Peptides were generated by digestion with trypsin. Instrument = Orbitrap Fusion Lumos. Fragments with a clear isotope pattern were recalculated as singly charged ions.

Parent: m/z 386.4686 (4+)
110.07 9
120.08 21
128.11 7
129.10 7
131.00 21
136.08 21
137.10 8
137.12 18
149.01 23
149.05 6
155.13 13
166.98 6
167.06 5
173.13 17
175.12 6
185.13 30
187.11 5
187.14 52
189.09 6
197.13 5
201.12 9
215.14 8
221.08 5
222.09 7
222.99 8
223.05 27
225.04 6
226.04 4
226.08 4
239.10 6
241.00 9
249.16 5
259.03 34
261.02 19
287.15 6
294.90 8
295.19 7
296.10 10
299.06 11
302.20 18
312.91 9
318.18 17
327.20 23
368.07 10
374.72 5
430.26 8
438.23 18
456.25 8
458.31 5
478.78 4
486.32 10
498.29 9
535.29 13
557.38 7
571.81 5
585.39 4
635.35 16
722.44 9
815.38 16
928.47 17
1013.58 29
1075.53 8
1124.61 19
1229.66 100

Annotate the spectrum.
ion	m/z
imm H	110.07
imm F	120.08
y1-H2O	137.12
y1	155.13
a2	173.13
b2	201.12
y2	302.20
y7(2+)	430.26
y8(2+)	478.78
y4	486.32
y10(2+)	571.81
y5	585.39
y6	722.44
y9	1013.58
y10-H2O	1124.61
y11	1229.66

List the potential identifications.
* VTLSEGPHHVALFK(+8) (99%)

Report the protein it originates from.
Dynamin-like GTPase OPA1, mitochondrial (OPA1, O60313), residues 329 to 342.

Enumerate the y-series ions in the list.
y1, y2, y4, y5, y6, y7, y8, y9, y10 and y11.

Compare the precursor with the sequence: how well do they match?
Taking 386.4684 as the calculated m/z, the error equals +0.5 ppm.